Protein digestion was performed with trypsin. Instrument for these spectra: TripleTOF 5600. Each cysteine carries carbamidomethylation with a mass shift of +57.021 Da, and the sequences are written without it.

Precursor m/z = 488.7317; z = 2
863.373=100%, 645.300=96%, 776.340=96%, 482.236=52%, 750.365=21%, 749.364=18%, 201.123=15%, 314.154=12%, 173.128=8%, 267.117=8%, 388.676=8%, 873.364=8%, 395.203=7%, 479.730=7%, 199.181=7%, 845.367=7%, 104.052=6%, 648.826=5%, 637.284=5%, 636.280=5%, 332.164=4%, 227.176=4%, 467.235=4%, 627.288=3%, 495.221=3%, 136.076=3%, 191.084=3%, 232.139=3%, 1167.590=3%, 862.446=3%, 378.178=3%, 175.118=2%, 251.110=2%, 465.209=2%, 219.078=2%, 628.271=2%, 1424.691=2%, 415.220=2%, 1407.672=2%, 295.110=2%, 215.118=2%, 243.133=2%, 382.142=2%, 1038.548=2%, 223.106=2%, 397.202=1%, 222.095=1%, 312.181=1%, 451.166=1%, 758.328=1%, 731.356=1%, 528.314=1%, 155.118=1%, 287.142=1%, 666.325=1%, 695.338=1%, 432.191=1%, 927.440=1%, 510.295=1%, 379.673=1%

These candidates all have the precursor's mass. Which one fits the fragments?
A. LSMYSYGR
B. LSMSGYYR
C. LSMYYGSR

The answer is LSMYSYGR, option A. b and y ions that find a matching peak: 12 for A, 8 for B and 10 for C.

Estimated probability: 0.99
Peaks accounted for: 175.118 y1, 232.139 y2, 395.203 y3, 482.236 y4, 645.300 y5, 776.340 y6, 388.676 y6++, 863.373 y7, 432.191 y7++, 201.123 b2, 332.164 b3, 495.221 b4, 215.118 y2-NH3, 378.178 y3-NH3, 465.209 y4-NH3, 627.288 y5-H2O, 628.271 y5-NH3, 758.328 y6-H2O, 379.673 y6-H2O++, 845.367 y7-H2O, 314.154 b3-H2O, 173.128 a2, 467.235 a4, 479.730 prec-H2O++, 191.084 int SM-CO, 219.078 int SM, 267.117 int MY-CO, 295.110 int MY, 382.142 int SMY, 104.052 M immonium, 136.076 Y immonium